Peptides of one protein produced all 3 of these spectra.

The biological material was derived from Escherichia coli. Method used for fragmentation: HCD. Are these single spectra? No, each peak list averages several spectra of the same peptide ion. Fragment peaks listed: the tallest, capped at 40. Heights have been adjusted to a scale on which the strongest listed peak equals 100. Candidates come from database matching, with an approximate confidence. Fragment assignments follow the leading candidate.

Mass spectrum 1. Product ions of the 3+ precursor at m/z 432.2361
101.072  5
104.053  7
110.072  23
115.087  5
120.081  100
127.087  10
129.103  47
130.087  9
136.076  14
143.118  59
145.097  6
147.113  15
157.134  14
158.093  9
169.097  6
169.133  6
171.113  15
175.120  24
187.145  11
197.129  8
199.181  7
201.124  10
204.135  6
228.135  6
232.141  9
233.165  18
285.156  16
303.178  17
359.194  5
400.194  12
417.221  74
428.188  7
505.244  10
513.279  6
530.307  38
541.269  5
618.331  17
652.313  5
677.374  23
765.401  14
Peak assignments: y1 (175.120); y2 (232.141); y3 (303.178); y4 (417.221); y5 (530.307); y6 (677.374); b5 (505.244); b6 (618.331); b7 (765.401); y1-NH3 (158.093); y4-NH3 (400.194); y5-NH3 (513.279); int IN (228.135); int SSAI (359.194); imm(M) (104.053); imm(F) (120.081)
Matches:
* MKSSAIFINAGR | confident, 98%

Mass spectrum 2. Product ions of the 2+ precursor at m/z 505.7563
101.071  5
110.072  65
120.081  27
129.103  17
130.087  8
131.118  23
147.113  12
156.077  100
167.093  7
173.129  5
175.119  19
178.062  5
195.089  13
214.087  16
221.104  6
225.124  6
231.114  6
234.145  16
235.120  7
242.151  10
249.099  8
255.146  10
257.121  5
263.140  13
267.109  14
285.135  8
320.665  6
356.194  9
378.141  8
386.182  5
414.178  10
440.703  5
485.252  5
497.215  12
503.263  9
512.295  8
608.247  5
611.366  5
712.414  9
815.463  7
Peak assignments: y1 (156.077); y2 (255.146); y3 (356.194); y4 (503.263); y5^2 (320.665); b2 (242.151); y4-H2O (485.252); y7-NH3^2 (440.703); b2-NH3 (225.124); int EH-H2O (249.099); int EH (267.109); int HF (285.135); int HFT (386.182); int EHF (414.178); imm(Q) (101.071); imm(H) (110.072); imm(F) (120.081)
Matches:
* LQEHFTVH | confident, 99%

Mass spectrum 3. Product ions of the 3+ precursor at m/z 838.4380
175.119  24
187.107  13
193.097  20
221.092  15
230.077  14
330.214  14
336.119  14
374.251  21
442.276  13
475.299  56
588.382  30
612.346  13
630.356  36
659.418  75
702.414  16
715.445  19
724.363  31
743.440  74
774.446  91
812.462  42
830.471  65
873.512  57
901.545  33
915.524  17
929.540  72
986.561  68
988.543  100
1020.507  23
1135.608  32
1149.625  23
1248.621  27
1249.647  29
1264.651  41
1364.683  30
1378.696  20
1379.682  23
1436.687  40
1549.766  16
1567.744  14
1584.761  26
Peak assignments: y3 (374.251); y4 (475.299); y5 (588.382); y6 (659.418); y6^2 (330.214); y7 (774.446); y8 (873.512); y9 (988.543); y10 (1135.608); y11 (1249.647); y12 (1364.683); y14 (1584.761); b4 (442.276); b6 (630.356); b7 (743.440); b8 (830.471); b9 (929.540); b10 (986.561); b11 (1149.625); b12 (1264.651); b13 (1378.696); y14-NH3 (1567.744); b6-H2O (612.346); b8-H2O (812.462); a7 (715.445); a9 (901.545); int SV (187.107); int GY-CO (193.097); int GY (221.092); int DN (230.077); int GYD (336.119); b13 13C (1379.682)
Matches:
* LRATSTISVGYDNFDVDALTARK | confident, 98%

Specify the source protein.
Glyoxylate/hydroxypyruvate reductase B (ghrB, P37666).

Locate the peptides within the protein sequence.
LQEHFTVH (19-26), LRATSTISVGYDNFDVDALTARK (67-89), MKSSAIFINAGR (226-237).

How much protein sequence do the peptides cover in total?
Together they cover 43 out of 324 residues (13%).